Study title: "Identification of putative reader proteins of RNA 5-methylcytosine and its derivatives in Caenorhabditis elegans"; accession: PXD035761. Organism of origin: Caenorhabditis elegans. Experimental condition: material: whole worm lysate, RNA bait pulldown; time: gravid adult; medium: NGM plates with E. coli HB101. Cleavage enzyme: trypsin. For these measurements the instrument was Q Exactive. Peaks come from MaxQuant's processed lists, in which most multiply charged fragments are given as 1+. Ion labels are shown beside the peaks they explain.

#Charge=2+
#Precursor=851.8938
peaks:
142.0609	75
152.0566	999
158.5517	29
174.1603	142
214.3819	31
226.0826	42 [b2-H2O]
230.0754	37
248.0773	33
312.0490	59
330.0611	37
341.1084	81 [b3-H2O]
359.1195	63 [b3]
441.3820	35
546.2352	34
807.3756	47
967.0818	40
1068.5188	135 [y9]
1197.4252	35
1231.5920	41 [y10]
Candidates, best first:
- ENDLYSLYQSDDLK (0.60)
- anything else (0.40)